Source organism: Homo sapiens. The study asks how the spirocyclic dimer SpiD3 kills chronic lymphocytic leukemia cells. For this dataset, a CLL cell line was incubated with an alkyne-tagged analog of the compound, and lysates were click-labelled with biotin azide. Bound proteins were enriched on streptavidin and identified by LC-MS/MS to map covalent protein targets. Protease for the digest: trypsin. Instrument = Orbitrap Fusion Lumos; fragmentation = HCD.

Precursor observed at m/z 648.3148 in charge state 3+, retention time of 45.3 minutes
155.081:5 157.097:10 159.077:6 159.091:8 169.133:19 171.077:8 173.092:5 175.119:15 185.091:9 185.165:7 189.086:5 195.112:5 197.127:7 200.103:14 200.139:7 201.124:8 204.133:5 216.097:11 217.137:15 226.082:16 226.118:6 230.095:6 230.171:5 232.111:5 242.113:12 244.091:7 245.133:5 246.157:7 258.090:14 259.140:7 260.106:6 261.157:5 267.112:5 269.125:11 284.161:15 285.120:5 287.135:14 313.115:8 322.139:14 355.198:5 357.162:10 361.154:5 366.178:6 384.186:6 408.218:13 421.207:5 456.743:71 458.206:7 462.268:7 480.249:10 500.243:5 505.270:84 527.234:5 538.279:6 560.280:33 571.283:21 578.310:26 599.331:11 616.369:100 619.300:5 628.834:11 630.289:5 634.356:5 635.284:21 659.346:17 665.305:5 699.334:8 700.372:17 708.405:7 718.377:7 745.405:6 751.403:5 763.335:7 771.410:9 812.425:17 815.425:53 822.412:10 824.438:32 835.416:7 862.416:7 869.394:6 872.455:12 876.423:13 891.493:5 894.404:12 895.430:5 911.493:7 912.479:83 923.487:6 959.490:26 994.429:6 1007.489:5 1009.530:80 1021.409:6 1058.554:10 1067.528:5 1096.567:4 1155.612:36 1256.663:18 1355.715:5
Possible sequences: {"ENSPC[+57.0215]VTPVSTATHSLSR": "confident, 99%"}
PTMs: carbamidomethylation on C5; Chemical formula: C79H131N25O30S; Calculated monoisotopic mass: 1941.9214 Da; Matched intensity: 18%; Cleavages seen: 12 of 17; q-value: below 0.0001; Source protein: Retinoblastoma-like protein 2 (RBL2, Q08999); Protein positions: 411-428
Annotation: 175.119 = y1 | 216.097 = a2 | 226.082 = b2-H2O | 244.091 = b2 | 313.115 = b3-H2O | 462.268 = y4 | 480.249 = y9(2+) | 578.310 = y11(2+) | 599.331 = y5 | 628.834 = y12(2+) | 700.372 = y6 | 771.410 = y7 | 872.455 = y8 | 959.490 = y9 | 1058.554 = y10 | 1155.612 = y11 | 1256.663 = y12 | 1355.715 = y13